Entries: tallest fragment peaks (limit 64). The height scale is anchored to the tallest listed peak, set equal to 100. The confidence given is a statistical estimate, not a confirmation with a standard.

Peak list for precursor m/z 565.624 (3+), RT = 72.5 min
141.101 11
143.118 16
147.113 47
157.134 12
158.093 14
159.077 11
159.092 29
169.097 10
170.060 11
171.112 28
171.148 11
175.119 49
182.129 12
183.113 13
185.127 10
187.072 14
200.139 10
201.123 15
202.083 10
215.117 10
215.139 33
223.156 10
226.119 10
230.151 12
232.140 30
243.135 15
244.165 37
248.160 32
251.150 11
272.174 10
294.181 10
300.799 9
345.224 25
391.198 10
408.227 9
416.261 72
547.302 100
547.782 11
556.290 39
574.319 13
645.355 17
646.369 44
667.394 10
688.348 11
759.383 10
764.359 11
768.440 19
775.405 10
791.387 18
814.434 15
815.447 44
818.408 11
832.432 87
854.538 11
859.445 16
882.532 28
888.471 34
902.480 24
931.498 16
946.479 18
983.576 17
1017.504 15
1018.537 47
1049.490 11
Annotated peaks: 175.119 -> y1 +R, 232.140 -> y2 +G, 345.224 -> y3 +I, 416.261 -> y4 +A, 547.302 -> y5 +M, 646.369 -> y6 +V, 775.405 -> y7 +E, 832.432 -> y8 +G, 931.498 -> y9 +V, 1018.537 -> y10 +S, 791.387 -> y15^2, 171.112 -> b2 +IG, 764.359 -> b7, 1049.490 -> b10 +VGE, 158.093 -> y1-NH3, 759.383 -> y15-CH4SO^2, 143.118 -> a2, 230.151 -> a3, 157.134 -> AI-CO internal, 159.077 -> GE-CO internal, 185.127 -> AI internal, 187.072 -> GE internal
Likeliest peptide: IGSSM[+15.9949]K[+57.0215]SVGEVMAIGR
Certainty: 65%
Alternative assignments: [+57.0215]-IGSSM[+15.9949]KSVGEVMAIGR [5%]
Too few site-determining ions to place the modification firmly.
Neutral mass: 1693.850 Da

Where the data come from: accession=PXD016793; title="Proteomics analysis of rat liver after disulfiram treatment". The sample originates from Rattus norvegicus. Experimental condition: strain: Sprague-Dawley; material: liver; treatment: none (standard diet alone); dose: 0 mg/kg body weight; medium: standard diet; time: 12 weeks. Digestion of the proteins employed trypsin. Tandem mass spectra were obtained on Q Exactive by means of HCD fragmentation.